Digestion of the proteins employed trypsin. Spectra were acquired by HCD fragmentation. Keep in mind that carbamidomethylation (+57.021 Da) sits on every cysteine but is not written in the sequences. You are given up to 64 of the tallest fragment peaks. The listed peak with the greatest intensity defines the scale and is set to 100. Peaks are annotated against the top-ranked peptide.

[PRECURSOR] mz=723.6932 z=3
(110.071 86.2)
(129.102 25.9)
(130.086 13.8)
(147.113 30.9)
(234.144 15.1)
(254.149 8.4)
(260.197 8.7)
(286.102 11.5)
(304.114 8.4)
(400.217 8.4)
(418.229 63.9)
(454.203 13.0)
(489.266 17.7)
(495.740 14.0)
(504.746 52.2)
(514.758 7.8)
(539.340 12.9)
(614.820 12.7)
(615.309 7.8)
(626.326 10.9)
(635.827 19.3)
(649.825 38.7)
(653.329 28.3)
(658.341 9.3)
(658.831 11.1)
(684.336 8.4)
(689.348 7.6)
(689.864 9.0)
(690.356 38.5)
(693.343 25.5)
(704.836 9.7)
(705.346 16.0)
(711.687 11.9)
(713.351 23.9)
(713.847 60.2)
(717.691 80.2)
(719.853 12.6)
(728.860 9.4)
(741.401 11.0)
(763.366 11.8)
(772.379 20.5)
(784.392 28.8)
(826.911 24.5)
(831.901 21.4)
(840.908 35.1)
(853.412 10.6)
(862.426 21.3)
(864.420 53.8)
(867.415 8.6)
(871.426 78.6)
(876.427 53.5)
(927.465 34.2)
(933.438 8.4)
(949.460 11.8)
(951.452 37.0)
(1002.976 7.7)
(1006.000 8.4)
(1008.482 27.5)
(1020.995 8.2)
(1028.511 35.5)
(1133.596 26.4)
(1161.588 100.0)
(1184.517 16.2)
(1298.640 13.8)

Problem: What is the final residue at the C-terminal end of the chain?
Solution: Lysine, K.

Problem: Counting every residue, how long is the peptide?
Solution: It contains 21 residues.

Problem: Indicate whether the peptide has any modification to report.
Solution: The answer is no.

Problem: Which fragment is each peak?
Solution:
y1 147.113
y2 234.144
y4 418.229
y5 489.266
y6 626.326
y7 713.351
y8 784.392
y9 871.426
y10 1008.482
y10++ 504.746
y13++ 653.329
y18++ 949.460
y19++ 1006.000
b8 864.420
b9 951.452
b11 1161.588
b12 1298.640
b12++ 649.825
b13++ 693.343
b14++ 728.860
b15++ 772.379
b16++ 840.908
b17++ 876.427
y1-H2O 129.102
y1-NH3 130.086
y4-H2O 400.217
y9-H2O 853.412
y10-H2O++ 495.740
b3-H2O 254.149
b9-H2O 933.438
b13-H2O++ 684.336
b14-H2O++ 719.853
b15-H2O++ 763.366
b16-H2O++ 831.901
b17-H2O++ 867.415
b20-H2O++ 1002.976
a11 1133.596
prec-H2O+++ 717.691
Imm-H 110.071

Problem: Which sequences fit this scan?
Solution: ASLASRYDSPLHSASHAPSSK
Match confidence: 0.99
Alternatives: none

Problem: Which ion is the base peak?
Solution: mz=1161.588; ion=b11; description=the first 11 residues (ASLASRYDSPL), charge 1+

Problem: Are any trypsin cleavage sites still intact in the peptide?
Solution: 1 in total, after R6.

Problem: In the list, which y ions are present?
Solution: y1, y2, y4, y5, y6, y7, y8, y9, y10, y13, y18 and y19.

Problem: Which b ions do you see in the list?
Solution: b8, b9, b11, b12, b13, b14, b15, b16 and b17.